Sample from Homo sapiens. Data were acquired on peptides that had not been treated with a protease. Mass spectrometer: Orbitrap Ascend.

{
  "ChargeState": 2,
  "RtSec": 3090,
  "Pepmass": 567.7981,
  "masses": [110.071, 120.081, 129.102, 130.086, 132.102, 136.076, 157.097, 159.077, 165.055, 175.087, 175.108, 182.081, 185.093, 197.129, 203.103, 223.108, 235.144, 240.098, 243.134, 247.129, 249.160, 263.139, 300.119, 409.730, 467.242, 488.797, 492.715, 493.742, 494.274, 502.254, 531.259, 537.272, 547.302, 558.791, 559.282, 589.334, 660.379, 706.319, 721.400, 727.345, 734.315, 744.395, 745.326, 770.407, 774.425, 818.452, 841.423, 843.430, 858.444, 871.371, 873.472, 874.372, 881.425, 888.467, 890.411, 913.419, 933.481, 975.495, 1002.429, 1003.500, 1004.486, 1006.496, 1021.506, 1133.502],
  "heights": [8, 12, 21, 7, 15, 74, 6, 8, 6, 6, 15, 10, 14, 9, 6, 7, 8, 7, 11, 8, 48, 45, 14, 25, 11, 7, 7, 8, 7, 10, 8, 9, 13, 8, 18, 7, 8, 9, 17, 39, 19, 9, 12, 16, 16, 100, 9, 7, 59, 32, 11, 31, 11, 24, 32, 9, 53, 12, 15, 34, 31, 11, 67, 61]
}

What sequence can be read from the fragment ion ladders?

The precursor's neutral mass is 1133.582 Da, given m/z 567.7981 and charge 2+.

y ions: C-terminus first, starting mass water plus a proton (19.018):
y1 132.102: +113.084 = L/I
y2 247.129: +115.027 = D
y? 744.395: +497.266 = an unresolved gap
y? 858.444: +114.049 = N
y? 1021.506: +163.062 = Y
Last y ion to MH+: 113.08 = L/I

Here is the b series, read from the N-terminus and starting from a proton (1.007):
b? 547.302: +546.295 = an unresolved gap
b? 660.379: +113.077 = L/I
b? 774.425: +114.046 = N
b? 888.467: +114.042 = N
b? 1003.500: +115.033 = D
From the final b ion to the whole peptide (MH+ minus water): 113.08 = L/I

Across the two ladders, b 547.302 to the complement of y 744.395: 156.10 = R

The spectrum matches IYNRINNDL, whose calculated mass is 1133.583 Da. These steps cannot tell L from I.

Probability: 99%
Assignments:
132.102: y1
136.076: immonium Y
247.129: y2
249.160: a2
493.742: b8-NH3++
502.254: b8++
547.302: b4
558.791: precursor-H2O++
559.282: precursor-NH3++
660.379: b5
744.395: y6
774.425: b6
841.423: y7-NH3
858.444: y7
888.467: b7
975.495: a8
1003.500: b8
1004.486: y8-NH3
1021.506: y8